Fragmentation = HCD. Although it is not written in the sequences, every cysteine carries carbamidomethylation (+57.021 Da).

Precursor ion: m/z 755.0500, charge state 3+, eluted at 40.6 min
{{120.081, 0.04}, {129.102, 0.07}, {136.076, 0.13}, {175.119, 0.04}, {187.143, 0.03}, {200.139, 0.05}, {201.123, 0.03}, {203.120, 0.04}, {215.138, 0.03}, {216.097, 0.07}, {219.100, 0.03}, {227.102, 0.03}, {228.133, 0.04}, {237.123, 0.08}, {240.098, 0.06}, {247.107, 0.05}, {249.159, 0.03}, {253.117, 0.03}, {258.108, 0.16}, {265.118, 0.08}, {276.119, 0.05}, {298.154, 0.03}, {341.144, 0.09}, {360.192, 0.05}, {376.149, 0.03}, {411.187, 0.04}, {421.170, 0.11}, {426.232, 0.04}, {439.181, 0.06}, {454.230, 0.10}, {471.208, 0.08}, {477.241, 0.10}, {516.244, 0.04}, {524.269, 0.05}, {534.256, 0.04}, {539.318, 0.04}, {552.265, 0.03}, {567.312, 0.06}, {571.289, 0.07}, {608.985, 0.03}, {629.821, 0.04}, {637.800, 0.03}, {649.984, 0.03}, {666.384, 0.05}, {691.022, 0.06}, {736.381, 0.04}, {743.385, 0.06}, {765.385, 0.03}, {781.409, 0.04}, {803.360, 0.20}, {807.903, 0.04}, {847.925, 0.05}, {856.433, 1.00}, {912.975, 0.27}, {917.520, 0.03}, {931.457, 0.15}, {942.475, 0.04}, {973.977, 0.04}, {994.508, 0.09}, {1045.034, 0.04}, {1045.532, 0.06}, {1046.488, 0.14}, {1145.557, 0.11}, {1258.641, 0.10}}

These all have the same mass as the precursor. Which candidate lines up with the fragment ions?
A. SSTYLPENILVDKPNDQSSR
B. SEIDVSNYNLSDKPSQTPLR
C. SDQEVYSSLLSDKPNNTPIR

Answer: A
For the b and y ions, the match counts are 17 for A, 1 for B and 1 for C.

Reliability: very likely
Fragment matches: 175.12 [y1], 477.24 [y4], 803.36 [y7], 931.46 [y8], 1046.49 [y9], 1145.56 [y10], 1258.64 [y11], 629.82 [y11++], 743.39 [y13++], 807.90 [y14++], 856.43 [y15++], 912.98 [y16++], 994.51 [y17++], 1045.03 [y18++], 276.12 [b3], 439.18 [b4], 552.27 [b5], 847.93 [y15-NH3++], 258.11 [b3-H2O], 421.17 [b4-H2O], 534.26 [b5-H2O], 411.19 [a4], 524.27 [a5], 200.14 [internal-NI-CO], 216.10 [internal-QS], 227.10 [internal-PE], 228.13 [internal-NI], 237.12 [internal-TY-CO], 247.11 [internal-TY-H2O], 265.12 [internal-TY], 341.14 [internal-PEN], 454.23 [internal-LPEN], 567.31 [internal-PENIL], 666.38 [internal-PENILV], 136.08 [Imm-Y], 1045.53 [y18++ M+1]